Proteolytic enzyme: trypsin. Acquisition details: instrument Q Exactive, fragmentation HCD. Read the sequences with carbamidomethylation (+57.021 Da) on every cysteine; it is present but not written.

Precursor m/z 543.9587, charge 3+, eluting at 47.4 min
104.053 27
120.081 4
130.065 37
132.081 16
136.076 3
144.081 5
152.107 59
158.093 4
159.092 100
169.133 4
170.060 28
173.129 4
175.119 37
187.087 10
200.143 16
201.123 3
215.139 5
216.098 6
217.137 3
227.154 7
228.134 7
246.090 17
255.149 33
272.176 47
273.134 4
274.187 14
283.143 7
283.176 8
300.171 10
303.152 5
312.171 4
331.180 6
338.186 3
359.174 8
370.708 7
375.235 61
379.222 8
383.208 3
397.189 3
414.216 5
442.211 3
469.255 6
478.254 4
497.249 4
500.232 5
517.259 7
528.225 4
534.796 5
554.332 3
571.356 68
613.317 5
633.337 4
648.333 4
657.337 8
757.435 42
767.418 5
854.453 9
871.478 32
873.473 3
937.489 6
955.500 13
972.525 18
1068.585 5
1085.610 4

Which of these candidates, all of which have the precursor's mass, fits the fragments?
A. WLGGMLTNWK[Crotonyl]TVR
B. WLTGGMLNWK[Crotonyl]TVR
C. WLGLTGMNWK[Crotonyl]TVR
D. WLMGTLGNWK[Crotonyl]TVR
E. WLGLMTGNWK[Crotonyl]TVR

A; WLGGMLTNWK[Crotonyl]TVR. Compare the matched b and y ions: 11 for A, 8 for B, 8 for C, 8 for D and 8 for E.

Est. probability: 0.99
Peak annotations: imm. M 104.05 | y1-NH3 158.09 | imm. W 159.09 | internal TV-CO 173.13 | y1 175.12 | internal TV 201.12 | internal LT 215.14 | internal TN 216.10 | internal LGG 228.13 | internal GGM 246.09 | a2 272.18 | y2 274.19 | b2 300.17 | internal LGGM 359.17 | y5-NH3++ 370.71 | y3 375.24 | y5++ 379.22 | internal WK[Crotonyl] 383.21 | b4 414.22 | y7-NH3++ 478.25 | internal NWK[Crotonyl] 497.25 | y8-NH3++ 534.80 | y4-NH3 554.33 | y4 571.36 | y11-NH3++ 657.34 | y5 757.44 | y6-NH3 854.45 | y6 871.48 | y7-NH3 955.50 | y7 972.53 | y8-NH3 1068.59 | y8 1085.61